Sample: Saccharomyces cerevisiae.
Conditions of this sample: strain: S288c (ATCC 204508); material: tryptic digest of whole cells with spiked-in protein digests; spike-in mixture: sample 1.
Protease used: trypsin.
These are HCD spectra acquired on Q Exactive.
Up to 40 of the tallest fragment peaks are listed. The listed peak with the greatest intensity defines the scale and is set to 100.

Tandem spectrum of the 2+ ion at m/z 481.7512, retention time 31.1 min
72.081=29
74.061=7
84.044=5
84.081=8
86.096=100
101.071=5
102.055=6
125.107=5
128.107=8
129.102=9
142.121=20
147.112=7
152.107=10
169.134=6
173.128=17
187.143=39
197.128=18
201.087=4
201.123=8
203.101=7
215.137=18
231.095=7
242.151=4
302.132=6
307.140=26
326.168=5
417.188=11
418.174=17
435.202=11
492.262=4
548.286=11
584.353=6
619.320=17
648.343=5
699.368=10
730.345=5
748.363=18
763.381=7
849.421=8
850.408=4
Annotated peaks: 147.112 [y1 +K]; 307.140 [y2 +C[Carbamidomethyl]]; 435.202 [y3 +Q]; 548.286 [y4 +I]; 619.320 [y5 +A]; 748.363 [y6 +E]; 849.421 [y7 +T]; 215.137 [b2 +LT]; 129.102 [y1-H2O]; 417.188 [y3-H2O]; 418.174 [y3-NH3]; 730.345 [y6-H2O]; 197.128 [b2-H2O]; 326.168 [b3-H2O]; 187.143 [a2]; 201.087 [EA internal]; 203.101 [TE-CO internal]; 231.095 [TE internal]; 242.151 [IQ internal]; 302.132 [TEA internal]; 74.061 [imm(T)]; 84.044 [imm(E-H2O)]; 84.081 [imm(K-NH3)]; 86.096 [imm(L/I)]; 101.071 [imm(Q)]; 102.055 [imm(E)]
Peptide: LTEAIQC[Carbamidomethyl]K
Probability correct: 0.99
PTMs: carbamidomethylation on C7
Calculated monoisotopic mass: 961.4903 Da
Share of listed intensity explained: 73%
Bond coverage: 7 of 7
Protein match: Gamma-glutamyl phosphate reductase (PRO2, P54885)
Location: 308-315
Organism: Saccharomyces cerevisiae
Observed mass: 961.488 Da